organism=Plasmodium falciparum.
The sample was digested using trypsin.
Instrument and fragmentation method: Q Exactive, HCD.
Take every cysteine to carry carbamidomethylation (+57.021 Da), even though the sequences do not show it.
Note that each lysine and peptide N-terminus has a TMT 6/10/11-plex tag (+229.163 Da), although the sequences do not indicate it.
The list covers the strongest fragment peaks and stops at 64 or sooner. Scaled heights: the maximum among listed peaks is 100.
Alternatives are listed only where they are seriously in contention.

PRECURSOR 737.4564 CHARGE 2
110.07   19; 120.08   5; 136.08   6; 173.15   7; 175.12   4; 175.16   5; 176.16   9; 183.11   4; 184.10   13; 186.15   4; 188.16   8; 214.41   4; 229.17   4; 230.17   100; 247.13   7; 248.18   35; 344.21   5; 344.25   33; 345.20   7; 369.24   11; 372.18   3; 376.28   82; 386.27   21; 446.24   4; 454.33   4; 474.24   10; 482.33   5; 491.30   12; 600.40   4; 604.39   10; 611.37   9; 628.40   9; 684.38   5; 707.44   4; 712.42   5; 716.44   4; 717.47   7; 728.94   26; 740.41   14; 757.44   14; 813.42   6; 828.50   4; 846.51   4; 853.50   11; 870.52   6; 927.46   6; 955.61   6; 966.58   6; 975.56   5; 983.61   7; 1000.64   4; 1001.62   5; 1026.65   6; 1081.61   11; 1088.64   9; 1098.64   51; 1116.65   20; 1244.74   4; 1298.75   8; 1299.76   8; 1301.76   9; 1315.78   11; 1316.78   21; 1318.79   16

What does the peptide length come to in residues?
Number of residues: 8.

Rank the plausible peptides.
RLEELLDK [confident]

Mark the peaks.
230.17 cleaved tag
372.18 internal-LEE
376.28 y_1+
386.27 b_1+
482.33 b_2-NH3+
491.30 y_2+
600.40 a_3+
604.39 y_3+
611.37 b_3-NH3+
628.40 b_3+
717.47 y_4+
728.94 precursor-NH3++
740.41 b_4-NH3+
757.44 b_4+
828.50 y_5-H2O+
846.51 y_5+
853.50 b_5-NH3+
870.52 b_5+
955.61 a_6+
966.58 b_6-NH3+
975.56 y_6+
983.61 b_6+
1081.61 b_7-NH3+
1088.64 y_7+
1098.64 b_7+

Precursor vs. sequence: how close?
A theoretical m/z of 737.4557 puts the error at +1.0 ppm.

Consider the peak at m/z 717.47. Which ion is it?
m/z 717.47, ion y_4+, the last 4 residues (LLDK), charge 1+.

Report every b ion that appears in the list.
b1, b3, b4, b5, b6 and b7.